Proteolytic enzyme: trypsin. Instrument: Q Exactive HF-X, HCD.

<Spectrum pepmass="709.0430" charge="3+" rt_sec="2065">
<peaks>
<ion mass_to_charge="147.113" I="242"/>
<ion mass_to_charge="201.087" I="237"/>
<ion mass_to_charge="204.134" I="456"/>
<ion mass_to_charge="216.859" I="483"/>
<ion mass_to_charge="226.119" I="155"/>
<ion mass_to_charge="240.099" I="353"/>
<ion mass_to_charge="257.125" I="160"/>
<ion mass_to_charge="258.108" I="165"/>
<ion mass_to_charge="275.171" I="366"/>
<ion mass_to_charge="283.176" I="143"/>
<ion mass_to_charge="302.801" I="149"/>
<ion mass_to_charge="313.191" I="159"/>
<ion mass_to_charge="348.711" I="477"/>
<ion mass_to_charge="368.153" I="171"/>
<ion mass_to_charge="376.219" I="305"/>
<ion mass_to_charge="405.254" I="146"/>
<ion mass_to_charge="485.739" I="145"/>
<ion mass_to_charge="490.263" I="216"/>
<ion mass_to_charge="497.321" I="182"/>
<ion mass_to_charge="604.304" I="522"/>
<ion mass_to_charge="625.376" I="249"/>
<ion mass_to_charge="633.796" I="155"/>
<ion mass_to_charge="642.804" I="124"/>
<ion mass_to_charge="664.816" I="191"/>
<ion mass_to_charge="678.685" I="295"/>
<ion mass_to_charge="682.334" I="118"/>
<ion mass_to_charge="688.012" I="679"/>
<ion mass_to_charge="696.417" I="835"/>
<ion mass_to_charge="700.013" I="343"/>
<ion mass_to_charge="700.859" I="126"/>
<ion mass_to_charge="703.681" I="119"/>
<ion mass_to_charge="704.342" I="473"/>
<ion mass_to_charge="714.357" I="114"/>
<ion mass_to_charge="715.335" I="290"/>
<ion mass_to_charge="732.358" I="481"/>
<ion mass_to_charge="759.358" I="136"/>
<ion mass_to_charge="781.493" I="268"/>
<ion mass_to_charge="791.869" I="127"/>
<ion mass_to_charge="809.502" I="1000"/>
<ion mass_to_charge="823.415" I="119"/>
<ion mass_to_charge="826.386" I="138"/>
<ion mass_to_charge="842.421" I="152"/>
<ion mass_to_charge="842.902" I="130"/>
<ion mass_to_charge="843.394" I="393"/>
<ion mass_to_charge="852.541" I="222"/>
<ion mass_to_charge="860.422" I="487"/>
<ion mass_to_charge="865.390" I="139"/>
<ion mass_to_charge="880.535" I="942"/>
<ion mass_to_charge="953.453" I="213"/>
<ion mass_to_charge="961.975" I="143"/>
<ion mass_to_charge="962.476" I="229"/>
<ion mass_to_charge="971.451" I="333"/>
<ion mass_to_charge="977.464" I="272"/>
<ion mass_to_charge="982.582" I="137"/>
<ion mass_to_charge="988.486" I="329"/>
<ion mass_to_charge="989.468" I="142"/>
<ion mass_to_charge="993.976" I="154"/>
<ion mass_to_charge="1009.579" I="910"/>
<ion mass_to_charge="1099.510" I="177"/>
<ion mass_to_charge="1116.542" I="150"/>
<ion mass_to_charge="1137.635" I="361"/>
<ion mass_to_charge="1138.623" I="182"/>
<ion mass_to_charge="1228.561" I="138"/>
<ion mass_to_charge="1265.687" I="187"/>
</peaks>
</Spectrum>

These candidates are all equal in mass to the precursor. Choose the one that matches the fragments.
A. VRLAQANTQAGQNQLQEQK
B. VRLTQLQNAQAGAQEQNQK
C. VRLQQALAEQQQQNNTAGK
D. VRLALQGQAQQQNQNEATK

Best fit: C
The matched b and y ions number 2 for A, 2 for B, 21 for C and 1 for D.

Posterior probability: 0.99
Fragment matches: b7 = 809.502, b8 = 880.535, b9 = 1009.579, b6 = 696.417, y6 = 604.304, y8 = 860.422, y7 = 732.358, b6(2+) = 348.711, y2 = 204.134, y8-NH3 = 843.394, y3 = 275.171, b10 = 1137.635, internal EQ-H2O = 240.099, y9-NH3 = 971.451, y9 = 988.486, y4 = 376.219, y7-NH3 = 715.335, b5 = 625.376, y1 = 147.113, internal AE = 201.087, a8 = 852.541, y5 = 490.263, b11 = 1265.687, b4 = 497.321, y10-NH3 = 1099.510, internal EQ = 258.108, internal QQ = 257.125, b5(2+) = 313.191, y8-H2O = 842.421, y10 = 1116.542, b7(2+) = 405.254, y9-H2O(2+) = 485.739, y11-NH3 = 1228.561, y7-H2O = 714.357